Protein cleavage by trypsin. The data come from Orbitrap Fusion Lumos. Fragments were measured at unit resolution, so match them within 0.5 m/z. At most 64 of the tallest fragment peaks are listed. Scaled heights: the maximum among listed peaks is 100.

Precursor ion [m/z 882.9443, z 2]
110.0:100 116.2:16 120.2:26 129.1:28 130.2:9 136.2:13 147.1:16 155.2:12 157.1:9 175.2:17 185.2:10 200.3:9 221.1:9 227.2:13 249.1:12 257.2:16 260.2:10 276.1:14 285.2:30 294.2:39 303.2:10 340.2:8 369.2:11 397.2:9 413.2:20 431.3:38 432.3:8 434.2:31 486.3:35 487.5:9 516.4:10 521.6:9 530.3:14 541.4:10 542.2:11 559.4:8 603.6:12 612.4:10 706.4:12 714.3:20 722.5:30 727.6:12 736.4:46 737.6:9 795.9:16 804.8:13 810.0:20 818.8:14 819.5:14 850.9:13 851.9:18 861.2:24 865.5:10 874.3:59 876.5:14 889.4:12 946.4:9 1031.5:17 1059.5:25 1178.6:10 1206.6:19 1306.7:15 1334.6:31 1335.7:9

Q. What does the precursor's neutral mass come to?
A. 1763.874 Da; that is (m/z − 1.00728) times 2.

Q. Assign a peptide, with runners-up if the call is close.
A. YNRPTQEGLFQHFK
Estimated confidence: almost certain, 99%

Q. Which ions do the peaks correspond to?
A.
y_1 +K 147.1
y_2 +F 294.2
y_3 +H 431.3
y_4 +Q 559.4
y_5 +F 706.4
y_6 +L 819.5
y_7 +G 876.5
b_3 +YNR 434.2
b_7 889.4
b_8 +G 946.4
b_9 +L 1059.5
b_9^2 530.3
b_10 +F 1206.6
b_11 +Q 1334.6
b_12^2 +H 736.4
b_13^2 +F 810.0
y_1-H2O 129.1
y_2-H2O 276.1
y_3-H2O 413.2
y_4-H2O 541.4
y_4-NH3 542.2
a_10 1178.6
a_11 1306.7
parent-H2O^2 874.3
Imm-H 110.0
Imm-F 120.2
y_3 13C 432.3
b_11 13C 1335.7

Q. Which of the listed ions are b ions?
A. b3, b7, b8, b9, b10, b11, b12 and b13.

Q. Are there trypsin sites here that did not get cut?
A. None present.

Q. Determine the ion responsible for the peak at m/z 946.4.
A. Assignment for m/z 946.4: b_8, i.e. the first 8 residues (YNRPTQEG), charge 1+.